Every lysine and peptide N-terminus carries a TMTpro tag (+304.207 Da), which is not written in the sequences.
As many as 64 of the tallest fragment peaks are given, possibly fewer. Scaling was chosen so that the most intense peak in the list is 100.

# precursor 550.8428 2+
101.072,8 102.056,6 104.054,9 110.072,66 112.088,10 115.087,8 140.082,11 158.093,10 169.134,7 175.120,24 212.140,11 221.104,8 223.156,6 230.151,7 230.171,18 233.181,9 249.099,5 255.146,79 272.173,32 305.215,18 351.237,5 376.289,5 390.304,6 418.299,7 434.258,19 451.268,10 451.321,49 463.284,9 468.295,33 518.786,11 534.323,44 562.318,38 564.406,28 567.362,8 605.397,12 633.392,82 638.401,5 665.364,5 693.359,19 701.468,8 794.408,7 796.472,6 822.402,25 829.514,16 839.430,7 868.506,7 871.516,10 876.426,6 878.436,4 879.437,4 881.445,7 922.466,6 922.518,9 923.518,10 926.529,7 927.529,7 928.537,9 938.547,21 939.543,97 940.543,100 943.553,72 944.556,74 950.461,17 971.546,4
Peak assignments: 112.088: immonium R-NH3, 158.093: y1-NH3, 175.120: y1, 255.146: y2-NH3, 272.173: y2, 305.215: tag ion, 451.268: y4-NH3, 463.284: b2, 468.295: y4, 534.323: b3, 567.362: y5, 605.397: a4, 633.392: b4, 638.401: y6, 829.514: b6
Interpretation: GTAVPVPR
Conf.: confident, 99%
Elemental formula: C43[13C]7H86N12[15N]2O13
Calculated mass: 1099.6674 Da
Precursor mass error: +3.3 ppm
Backbone bonds with an ion: 5 of 7
Organism: Mus musculus
Stretches of unproven order: G1-T2, P5-V6

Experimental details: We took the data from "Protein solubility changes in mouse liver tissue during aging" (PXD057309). Source species: Mus musculus. Sample details: run type: fraction series; material: liver; fraction: 31. The sample was digested using trypsin. MS/MS on Orbitrap Exploris 480, fragmentation by HCD.